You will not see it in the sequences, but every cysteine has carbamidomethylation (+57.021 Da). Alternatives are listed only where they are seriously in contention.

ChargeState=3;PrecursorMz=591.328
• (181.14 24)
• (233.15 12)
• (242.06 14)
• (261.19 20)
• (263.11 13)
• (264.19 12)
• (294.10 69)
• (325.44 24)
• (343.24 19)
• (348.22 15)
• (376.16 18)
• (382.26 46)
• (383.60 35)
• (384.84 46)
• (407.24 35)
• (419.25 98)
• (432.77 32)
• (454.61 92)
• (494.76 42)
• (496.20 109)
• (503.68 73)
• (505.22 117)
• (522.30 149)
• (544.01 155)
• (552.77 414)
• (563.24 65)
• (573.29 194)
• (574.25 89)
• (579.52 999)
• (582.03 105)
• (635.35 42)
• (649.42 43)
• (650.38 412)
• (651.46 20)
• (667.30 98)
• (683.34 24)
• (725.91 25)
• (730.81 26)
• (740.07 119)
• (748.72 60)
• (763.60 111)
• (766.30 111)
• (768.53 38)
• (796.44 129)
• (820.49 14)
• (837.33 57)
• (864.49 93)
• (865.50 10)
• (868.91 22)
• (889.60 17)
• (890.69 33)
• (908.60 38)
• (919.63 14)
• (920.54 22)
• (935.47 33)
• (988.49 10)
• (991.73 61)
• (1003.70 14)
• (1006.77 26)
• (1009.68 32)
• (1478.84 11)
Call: QEYFVVAATLQDIIR[Label:13C(6)] (0.99)
Modifications: a heavy SILAC label on R15
Formula: C75[13C]6H128N20O24
Monoisotopic mass: 1770.9612 Da
Stretches of unproven order: Q1-V5
Marked peaks: y1 (181.14); y2 (294.10); y6++ (382.26); y3 (407.24); b7++ (419.25); y7++ (432.77); b8++ (454.61); y9-H2O++ (494.76); b9-H2O++ (496.20); y9++ (503.68); b9++ (505.22); y4 (522.30); y5 (650.38); y5 isotope (651.46); b5 (667.30); b12++ (683.34); b13-H2O++ (730.81); b13++ (740.07); y6 (763.60); b6 (766.30); b14++ (796.44); b7 (837.33); y7 (864.49); y7 isotope (865.50); b8 (908.60); y8 (935.47)

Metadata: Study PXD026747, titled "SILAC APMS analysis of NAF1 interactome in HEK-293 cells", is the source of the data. Sample organism: Homo sapiens. Sample conditions: strain: Flp-In T-REx 293; material: cells; time: 3 h induction. Proteins were digested with trypsin. Measurements were performed with LTQ Orbitrap Elite as the instrument. MS2 resolution: low (0.5 m/z tolerance).